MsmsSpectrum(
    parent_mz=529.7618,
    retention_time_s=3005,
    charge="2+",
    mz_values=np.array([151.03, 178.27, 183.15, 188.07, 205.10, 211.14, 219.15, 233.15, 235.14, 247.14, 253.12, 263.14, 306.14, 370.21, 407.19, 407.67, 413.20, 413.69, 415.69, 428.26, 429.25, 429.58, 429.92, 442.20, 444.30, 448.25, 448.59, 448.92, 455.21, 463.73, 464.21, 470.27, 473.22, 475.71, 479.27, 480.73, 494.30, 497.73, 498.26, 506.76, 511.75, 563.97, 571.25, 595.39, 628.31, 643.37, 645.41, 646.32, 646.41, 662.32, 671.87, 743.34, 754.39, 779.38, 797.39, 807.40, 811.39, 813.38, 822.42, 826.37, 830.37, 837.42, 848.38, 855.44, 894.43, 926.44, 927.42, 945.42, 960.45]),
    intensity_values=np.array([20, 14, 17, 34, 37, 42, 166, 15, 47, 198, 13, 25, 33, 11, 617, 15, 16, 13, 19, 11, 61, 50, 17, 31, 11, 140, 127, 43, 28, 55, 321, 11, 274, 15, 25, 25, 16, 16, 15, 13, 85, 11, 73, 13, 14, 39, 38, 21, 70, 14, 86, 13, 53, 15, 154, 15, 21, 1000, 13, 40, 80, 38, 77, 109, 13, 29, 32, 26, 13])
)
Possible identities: {"LPSDFEHTI": "99%"}
Mods: none
Formula: C48H71N11O16
Theoretical neutral mass: 1057.5080 Da
Error: +1.0 ppm
Matched intensity: 22%
Backbone bonds with an ion: 6 of 8
Measured neutral mass: 1057.509 Da
Stretches of unproven order: S3-D4, F5-E6
Assigned peaks: 183.15: a2, 211.14: b2, 233.15: y2, 370.21: y3, 413.20: b4, 413.69: b7(2+), 415.69: y7-H2O(2+), 455.21: b8-H2O(2+), 464.21: b8(2+), 473.22: y8(2+), 628.31: y5-H2O, 646.32: y5, 743.34: y6-H2O, 826.37: b7, 830.37: y7-H2O, 848.38: y7, 927.42: b8, 945.42: y8
Likely interfering peptide: VFPDKGYSF, 2+, precursor 530.26. Ions: 247.14: b2, 253.12: y2, 807.40: b7, 813.38: y7, 894.43: b8, 960.45: y8

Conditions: The sample is from Homo sapiens. Experimental condition: extract: HLA ligand immunoaffinity purification; method: Orbitrap Fusion Lumos DDA. The peptides under study were measured in the absence of a protease digestion step. The fragmentation method was CID.